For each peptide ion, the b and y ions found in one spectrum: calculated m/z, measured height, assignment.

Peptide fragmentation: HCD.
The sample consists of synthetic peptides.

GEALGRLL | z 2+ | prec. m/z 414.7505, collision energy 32
[132.102:300] (y1)
[187.071:6699] (b2)
[245.186:400] (y2)
[258.108:2100] (b3)
[286.200:400] (y5++)
[349.203:100] (b7++)
[401.287:300] (y3)
[458.309:10000] (y4)
[571.393:5801] (y5)
[584.315:300] (b6)
[642.430:9399] (y6)

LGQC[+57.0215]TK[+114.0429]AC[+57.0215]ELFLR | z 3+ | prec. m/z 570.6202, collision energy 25
[171.113:1400] (b2)
[175.119:1500] (y1)
[274.681:200] (y4++)
[288.203:1400] (y2)
[299.171:1700] (b3)
[339.203:100] (y5++)
[401.697:700] (b6++)
[419.218:2700] (y6++)
[435.271:5801] (y3)
[437.216:900] (b7++)
[454.737:1200] (y7++)
[459.202:1100] (b4)
[517.231:500] (b8++)
[548.355:6201] (y4)
[560.250:900] (b5)
[575.805:2200] (y8++)
[581.753:1300] (b9++)
[626.329:2600] (y9++)
[638.295:700] (b10++)
[677.398:6499] (y5)
[706.345:5498] (y10++)
[711.829:200] (b11++)
[770.374:1500] (y11++)
[798.885:10000] (y12++)
[802.388:1200] (b6)
[837.429:5801] (y6)
[873.425:1500] (b7)
[908.466:4900] (y7)
[1033.455:300] (b8)
[1150.604:400] (y8)
[1162.498:300] (b9)
[1251.651:300] (y9)

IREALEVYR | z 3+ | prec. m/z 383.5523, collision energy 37
[175.119:8301] (y1)
[200.121:400] (b3++)
[219.129:100] (y3++)
[235.640:200] (b4++)
[270.192:2300] (b2)
[338.182:7598] (y2)
[399.235:6802] (b3)
[437.251:6602] (y3)
[470.272:10000] (b4)
[518.283:200] (y8++)
[566.293:5098] (y4)
[583.356:3301] (b5)
[679.377:300] (y5)
[712.399:1300] (b6)